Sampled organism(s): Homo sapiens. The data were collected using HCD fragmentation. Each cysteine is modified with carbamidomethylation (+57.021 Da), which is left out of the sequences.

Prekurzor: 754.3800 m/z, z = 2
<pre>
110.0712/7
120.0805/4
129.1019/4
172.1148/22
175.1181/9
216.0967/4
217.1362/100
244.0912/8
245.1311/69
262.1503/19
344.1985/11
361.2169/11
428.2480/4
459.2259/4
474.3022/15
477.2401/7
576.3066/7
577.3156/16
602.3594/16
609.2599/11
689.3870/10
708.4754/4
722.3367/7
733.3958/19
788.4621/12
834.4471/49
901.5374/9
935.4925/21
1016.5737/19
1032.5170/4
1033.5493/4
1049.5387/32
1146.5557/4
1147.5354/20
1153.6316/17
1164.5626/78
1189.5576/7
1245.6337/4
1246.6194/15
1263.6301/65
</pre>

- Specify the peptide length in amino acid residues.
  13 amino acid residues.

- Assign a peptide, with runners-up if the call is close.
  MIVDNTTMQLVSR 0.99

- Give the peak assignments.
  175.1181 -> y1, 216.0967 -> int NT, 217.1362 -> a2, 245.1311 -> b2, 262.1503 -> y2, 344.1985 -> b3, 361.2169 -> y3, 428.2480 -> int QLVS, 459.2259 -> b4, 474.3022 -> y4, 602.3594 -> y5, 733.3958 -> y6, 834.4471 -> y7, 935.4925 -> y8, 1032.5170 -> y9-NH3, 1049.5387 -> y9, 1146.5557 -> y10-H2O, 1147.5354 -> b10, 1164.5626 -> y10, 1246.6194 -> b11, 1263.6301 -> y11

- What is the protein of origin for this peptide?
  Isocitrate dehydrogenase [NAD] subunit gamma, mitochondrial (IDH3G, P51553), residues 251 to 263.

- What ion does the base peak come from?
  m/z 217.1362 = a2; the first 2 residues (MI), charge 1+, minus CO.